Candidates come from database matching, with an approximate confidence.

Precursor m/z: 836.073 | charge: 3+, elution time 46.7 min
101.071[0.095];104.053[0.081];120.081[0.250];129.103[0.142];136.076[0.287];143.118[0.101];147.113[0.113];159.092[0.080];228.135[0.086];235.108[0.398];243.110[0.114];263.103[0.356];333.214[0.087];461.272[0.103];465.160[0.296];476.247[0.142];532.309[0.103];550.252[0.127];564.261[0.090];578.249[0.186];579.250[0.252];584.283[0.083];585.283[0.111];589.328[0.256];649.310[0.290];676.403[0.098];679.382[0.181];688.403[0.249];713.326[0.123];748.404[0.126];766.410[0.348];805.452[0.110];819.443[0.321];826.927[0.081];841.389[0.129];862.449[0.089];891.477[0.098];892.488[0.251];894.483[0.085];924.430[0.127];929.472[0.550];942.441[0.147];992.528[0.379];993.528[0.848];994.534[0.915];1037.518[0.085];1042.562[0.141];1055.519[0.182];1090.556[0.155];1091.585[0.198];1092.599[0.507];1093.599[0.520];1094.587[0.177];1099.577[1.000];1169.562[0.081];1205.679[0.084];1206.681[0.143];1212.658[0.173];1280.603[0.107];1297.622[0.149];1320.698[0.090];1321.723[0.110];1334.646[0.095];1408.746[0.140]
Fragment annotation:
147.113 y1 +K
476.247 y4 +NNT
589.328 y5 +L
688.403 y6 +V
819.443 y7 +M
1090.556 y10 +GDV
1334.646 y12 +DE
748.404 b6
862.449 b7 +N
129.103 y1-H2O
104.053 immonium M
120.081 immonium F
136.076 immonium Y
ID: MFKDLINYFDEGDVMVLNNTK (fairly confident, 90%)
Modifications: none
Molecular formula: C112H172N26O35S2
Intensity explained: 17%
Cleavages seen: 9 of 20
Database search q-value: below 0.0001
Protein: S-adenosylmethionine:tRNA ribosyltransferase-isomerase (queA, F0RDQ5)
Neutral mass: 2505.197 Da

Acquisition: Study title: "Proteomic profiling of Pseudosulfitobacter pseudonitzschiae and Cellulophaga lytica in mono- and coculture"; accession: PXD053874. Organisms in this study: Cellulophaga lytica and Pseudosulfitobacter pseudonitzschiae. Recorded for this sample: material: cells from agar colonies; medium: RMAR agar (1.2% agar). Digestion protease: trypsin. The mass spectrometer used was Orbitrap Exploris 480, with HCD as the fragmentation method.